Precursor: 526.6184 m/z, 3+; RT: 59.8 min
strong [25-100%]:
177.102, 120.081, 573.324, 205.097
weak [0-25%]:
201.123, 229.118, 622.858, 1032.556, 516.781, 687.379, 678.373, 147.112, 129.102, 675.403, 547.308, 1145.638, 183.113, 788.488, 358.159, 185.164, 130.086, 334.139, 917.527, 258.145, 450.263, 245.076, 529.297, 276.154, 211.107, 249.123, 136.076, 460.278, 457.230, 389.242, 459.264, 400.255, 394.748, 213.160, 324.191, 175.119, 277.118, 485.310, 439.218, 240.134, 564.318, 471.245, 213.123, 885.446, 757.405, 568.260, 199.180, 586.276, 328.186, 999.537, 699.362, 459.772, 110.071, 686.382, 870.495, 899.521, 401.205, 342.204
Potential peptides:
* GFEVIDEIKSALEK, about even
* GFEVLDEIKSALEK, about even
Mass alone cannot separate the I and L versions.
Precursor neutral mass: 1576.833 Da
Peaks accounted for, taking the likeliest candidate: y1 = 147.112, y2 = 276.154, y3 = 389.242, y4 = 460.278, y5 = 547.308, y6 = 675.403, y7 = 788.488, y7++ = 394.748, y8 = 917.527, y8++ = 459.264, y9 = 1032.556, y9++ = 516.781, y10 = 1145.638, y10++ = 573.324, y11++ = 622.858, y12++ = 687.379, b2 = 205.097, b3 = 334.139, y1-H2O = 129.102, y1-NH3 = 130.086, y2-H2O = 258.145, y5-H2O = 529.297, y8-H2O = 899.521, y8-H2O++ = 450.263, y10-H2O++ = 564.318, y12-H2O++ = 678.373, a2 = 177.102, internal-VI-CO = 185.164, internal-EV-CO = 201.123, internal-EV-H2O = 211.107, internal-VI = 213.160, internal-EV = 229.118, internal-DE = 245.076, internal-FE-CO = 249.123, internal-FE = 277.118, internal-EVI-H2O = 324.191, internal-VID = 328.186, internal-EVI = 342.204, internal-IDE = 358.159, internal-IKSA = 400.255, internal-SALE = 401.205, internal-EVID = 457.230, internal-IDEI = 471.245, F immonium = 120.081

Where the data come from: Enzymatic digestion was performed using trypsin. Tandem mass spectra were obtained on Q Exactive HF.